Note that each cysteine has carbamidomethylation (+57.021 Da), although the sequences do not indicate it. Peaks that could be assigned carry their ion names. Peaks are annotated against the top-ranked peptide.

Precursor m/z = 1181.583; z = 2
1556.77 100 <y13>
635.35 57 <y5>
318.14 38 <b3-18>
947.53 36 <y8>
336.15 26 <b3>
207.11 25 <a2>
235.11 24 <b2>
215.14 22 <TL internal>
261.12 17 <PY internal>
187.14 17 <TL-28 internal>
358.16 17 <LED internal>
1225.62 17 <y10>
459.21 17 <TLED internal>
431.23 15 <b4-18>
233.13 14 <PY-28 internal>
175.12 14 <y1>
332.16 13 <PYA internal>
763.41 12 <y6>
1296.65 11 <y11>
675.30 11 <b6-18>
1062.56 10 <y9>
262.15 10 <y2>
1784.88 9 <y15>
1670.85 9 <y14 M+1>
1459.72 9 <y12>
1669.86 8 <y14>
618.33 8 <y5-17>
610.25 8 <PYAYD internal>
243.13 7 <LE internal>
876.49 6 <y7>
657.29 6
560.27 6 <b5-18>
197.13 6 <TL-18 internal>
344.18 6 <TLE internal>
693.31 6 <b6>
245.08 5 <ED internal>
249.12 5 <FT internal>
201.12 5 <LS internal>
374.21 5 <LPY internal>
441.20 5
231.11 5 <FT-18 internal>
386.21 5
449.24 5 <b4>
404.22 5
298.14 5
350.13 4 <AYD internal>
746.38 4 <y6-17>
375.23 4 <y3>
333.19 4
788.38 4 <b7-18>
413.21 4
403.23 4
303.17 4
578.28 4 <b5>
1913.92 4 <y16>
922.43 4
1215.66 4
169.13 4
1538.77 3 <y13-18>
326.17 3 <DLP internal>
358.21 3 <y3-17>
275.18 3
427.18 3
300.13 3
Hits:
#1 SFTLEDLPYAYDALQPYLSR, 0.99
Chemical formula: C110H160N24O34
Calculated mass: 2361.1529 Da
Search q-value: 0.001

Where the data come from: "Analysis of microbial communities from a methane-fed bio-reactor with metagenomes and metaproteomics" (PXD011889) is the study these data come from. The proteins underwent trypsin digestion. The peptide ions were fragmented by HCD; the mass spectrometer was Q Exactive Plus.